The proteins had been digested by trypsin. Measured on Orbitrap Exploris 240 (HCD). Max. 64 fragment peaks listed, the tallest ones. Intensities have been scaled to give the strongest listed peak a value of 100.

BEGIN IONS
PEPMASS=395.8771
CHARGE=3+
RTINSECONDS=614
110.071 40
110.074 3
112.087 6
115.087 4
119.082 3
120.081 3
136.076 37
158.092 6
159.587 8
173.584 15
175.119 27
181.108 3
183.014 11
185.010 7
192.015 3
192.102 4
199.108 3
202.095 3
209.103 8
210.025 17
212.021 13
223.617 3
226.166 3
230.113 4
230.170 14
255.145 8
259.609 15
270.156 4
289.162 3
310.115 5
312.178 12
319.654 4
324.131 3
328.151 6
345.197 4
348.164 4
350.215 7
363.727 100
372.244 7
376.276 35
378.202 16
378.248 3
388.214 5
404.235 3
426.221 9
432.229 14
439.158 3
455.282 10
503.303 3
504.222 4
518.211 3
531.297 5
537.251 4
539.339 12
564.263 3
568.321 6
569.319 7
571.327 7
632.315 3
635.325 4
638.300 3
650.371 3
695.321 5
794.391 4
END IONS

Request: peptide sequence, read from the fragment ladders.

Precursor (3+) at m/z 395.8771: neutral mass 1184.609 Da.

y ladder, starting at 19.018 for water plus a proton, read from the C-terminus:
y1 175.119: +156.101 = R
y2 289.162: +114.043 = N
y3 426.221: +137.059 = H
Difference between MH+ and the last y ion: 759.40 = a stretch of undetermined residues

b ladder, read from the N-terminal end, beginning with a proton (1.007):
b1 345.197: +344.190 = D with the terminal +229.16
b2 432.229: +87.032 = S
b3 531.297: +99.068 = V

The complement of y 426.221 lies 229.11 from b 531.297: a gap consistent with Q + T

Combined: [+229.1629]-DSV[229.11]HNR. These steps give only the mass of each gap.

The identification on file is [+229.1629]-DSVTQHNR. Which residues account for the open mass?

229.11: TQ, 229.106 by calculation
The whole peptide comes to 1184.610 Da, against 1184.609 measured.

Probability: 0.99
Fragment annotation: Imm-H (110.071) | Imm-R-NH3 (112.087) | y1-NH3 (158.092) | y1 (175.119) | tag ion (230.170) | y2 (289.162) | y5-NH3^2 (319.654) | b1 (345.197) | a2 (404.235) | y3 (426.221) | b2 (432.229) | a3 (503.303) | b3 (531.297) | y4-NH3 (537.251) | y5-NH3 (638.300)